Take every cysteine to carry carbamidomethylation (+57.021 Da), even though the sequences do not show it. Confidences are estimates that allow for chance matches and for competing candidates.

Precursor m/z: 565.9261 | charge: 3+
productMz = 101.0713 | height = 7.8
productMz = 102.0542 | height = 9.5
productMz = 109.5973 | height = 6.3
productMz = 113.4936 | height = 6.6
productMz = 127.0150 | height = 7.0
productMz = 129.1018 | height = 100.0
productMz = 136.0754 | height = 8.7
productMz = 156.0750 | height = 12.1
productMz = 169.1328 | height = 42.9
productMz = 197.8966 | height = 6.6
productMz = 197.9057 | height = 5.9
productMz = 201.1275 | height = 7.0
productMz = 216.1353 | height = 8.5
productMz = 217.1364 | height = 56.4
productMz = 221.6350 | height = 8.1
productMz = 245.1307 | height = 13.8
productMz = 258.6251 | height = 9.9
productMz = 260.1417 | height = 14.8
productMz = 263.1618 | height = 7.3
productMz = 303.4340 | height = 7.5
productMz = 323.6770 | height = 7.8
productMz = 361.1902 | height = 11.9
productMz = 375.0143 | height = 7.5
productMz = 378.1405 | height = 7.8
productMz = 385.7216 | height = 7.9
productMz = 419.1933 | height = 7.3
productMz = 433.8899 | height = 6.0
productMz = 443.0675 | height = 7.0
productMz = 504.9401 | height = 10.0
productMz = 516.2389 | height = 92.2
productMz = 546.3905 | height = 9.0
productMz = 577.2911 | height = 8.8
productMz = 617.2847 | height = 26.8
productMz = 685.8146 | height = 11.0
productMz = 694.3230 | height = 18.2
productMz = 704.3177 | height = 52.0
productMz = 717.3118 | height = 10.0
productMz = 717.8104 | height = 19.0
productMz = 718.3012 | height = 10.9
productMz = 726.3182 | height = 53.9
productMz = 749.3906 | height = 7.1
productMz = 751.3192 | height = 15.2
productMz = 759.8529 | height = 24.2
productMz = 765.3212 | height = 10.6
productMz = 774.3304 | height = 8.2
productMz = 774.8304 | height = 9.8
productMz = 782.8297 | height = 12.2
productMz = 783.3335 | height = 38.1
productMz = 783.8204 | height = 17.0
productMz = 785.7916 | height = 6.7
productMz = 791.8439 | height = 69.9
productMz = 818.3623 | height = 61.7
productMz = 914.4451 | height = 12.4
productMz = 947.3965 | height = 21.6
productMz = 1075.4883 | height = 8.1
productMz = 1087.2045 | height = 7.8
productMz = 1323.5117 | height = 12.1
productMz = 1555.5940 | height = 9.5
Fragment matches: y3 at 419.1933 | y4 at 516.2389 | y4++ at 258.6251 | y5 at 617.2847 | y6 at 704.3177 | y7 at 818.3623 | y8 at 947.3965 | y12++ at 726.3182 | y13++ at 791.8439 | b2 at 245.1307 | y12-CH4SO++ at 694.3230 | y12-H2O++ at 717.3118 | y12-NH3++ at 717.8104 | y13-H2O++ at 782.8297 | y13-NH3++ at 783.3335 | a2 at 217.1364 | int MK at 260.1417 | int MKT at 361.1902 | immonium Q at 101.0713 | immonium E at 102.0542
Proposed sequence: IMKTM[Oxidation]QENSTPRED
Chance of being right: 99%
Runners-up: none
PTMs: oxidation on M5
Calculated monoisotopic mass: 1694.7604 Da
Precursor mass error: -2.3 ppm
Explained intensity: 56%

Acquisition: The sample comes from Homo sapiens. Fragmentation type: HCD.